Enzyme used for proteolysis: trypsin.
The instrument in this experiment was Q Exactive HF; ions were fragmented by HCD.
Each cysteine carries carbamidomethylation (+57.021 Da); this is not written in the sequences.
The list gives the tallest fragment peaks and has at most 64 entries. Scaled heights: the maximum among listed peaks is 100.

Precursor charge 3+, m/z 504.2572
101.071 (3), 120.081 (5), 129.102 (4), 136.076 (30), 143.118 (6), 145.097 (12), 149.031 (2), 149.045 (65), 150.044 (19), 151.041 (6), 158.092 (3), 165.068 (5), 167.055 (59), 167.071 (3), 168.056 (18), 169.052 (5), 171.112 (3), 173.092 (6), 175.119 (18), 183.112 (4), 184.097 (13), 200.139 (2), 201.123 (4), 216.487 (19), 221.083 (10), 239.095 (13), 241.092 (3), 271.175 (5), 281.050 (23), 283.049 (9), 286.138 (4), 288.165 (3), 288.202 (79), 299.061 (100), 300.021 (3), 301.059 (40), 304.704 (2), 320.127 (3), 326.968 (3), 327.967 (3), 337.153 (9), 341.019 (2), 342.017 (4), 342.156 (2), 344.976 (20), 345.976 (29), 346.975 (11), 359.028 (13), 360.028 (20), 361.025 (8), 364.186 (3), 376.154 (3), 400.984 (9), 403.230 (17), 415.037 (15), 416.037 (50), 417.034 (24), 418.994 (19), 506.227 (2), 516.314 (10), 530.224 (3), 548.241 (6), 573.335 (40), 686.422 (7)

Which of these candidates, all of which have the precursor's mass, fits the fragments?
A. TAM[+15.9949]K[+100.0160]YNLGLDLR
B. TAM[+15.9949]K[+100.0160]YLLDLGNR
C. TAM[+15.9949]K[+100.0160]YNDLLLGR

Select A (TAM[+15.9949]K[+100.0160]YNLGLDLR). Matched b and y ions by option: 9 for A, 4 for B and 5 for C.

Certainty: firm
Annotation: 136.08 -> imm. Y; 145.10 -> a2; 158.09 -> y1-NH3; 173.09 -> b2; 175.12 -> y1; 271.18 -> y2-NH3; 286.14 -> int(GLD); 288.20 -> y2; 320.13 -> b3; 403.23 -> y3; 506.23 -> int(K[+100.0160]YN); 516.31 -> y4; 530.22 -> b4-H2O; 548.24 -> b4; 573.34 -> y5; 686.42 -> y6